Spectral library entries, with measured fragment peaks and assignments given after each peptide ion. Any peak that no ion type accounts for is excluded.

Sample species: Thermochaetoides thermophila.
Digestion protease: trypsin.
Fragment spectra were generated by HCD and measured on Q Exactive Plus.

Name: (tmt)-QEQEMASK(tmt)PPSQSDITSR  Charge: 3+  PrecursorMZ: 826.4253
1) 175.12 | 10 = y1
2) 230.17 | 34 = tag ion
3) 358.23 | 15 = b1
4) 476.28 | 41 = y4
5) 487.27 | 12 = b2
6) 544.27 | 21 = y10++
7) 612.26 | 7 = internal-PPSQSD
8) 615.33 | 7 = b3
9) 686.87 | 7 = b8-H2O++
10) 695.87 | 95 = b8++
11) 722.90 | 8 = y11++
12) 744.37 | 17 = b4
13) 766.42 | 12 = y12++
14) 801.93 | 8 = y13++
15) 820.42 | 27 = precursor-H2O+++
16) 867.46 | 12 = y14++
17) 875.42 | 10 = b5
18) 931.97 | 8 = y15++
19) 946.45 | 10 = b6
20) 990.48 | 15 = y9
21) 996.00 | 11 = y16++
22) 1001.50 | 54 = b14++
23) 1033.49 | 10 = b7
24) 1058.04 | 8 = b15++
25) 1060.53 | 21 = y17++
26) 1087.53 | 100 = y10
27) 1390.74 | 9 = b8
P(correct): 99%

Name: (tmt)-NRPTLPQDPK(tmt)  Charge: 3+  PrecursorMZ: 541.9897
1) 226.12 | 3 = internal-PQ
2) 230.17 | 13 = tag ion
3) 237.17 | 4 = y2++
4) 341.14 | 7 = internal-PQD
5) 349.71 | 3 = b4++
6) 376.27 | 9 = y1
7) 406.25 | 5 = b5++
8) 407.24 | 8 = y5++
9) 454.78 | 3 = b6++
10) 473.33 | 82 = y2
11) 483.29 | 3 = b2-NH3
12) 518.81 | 6 = b7++
13) 536.32 | 6 = precursor-NH3+++
14) 554.31 | 3 = y8-NH3++
15) 576.32 | 100 = b8++
16) 588.35 | 8 = y3
17) 681.39 | 10 = b4-NH3
18) 716.41 | 4 = y4
19) 783.50 | 5 = a5
20) 794.47 | 13 = b5-NH3
21) 811.50 | 6 = b5
22) 813.47 | 11 = y5
23) 1151.64 | 16 = b8
P(correct): 99%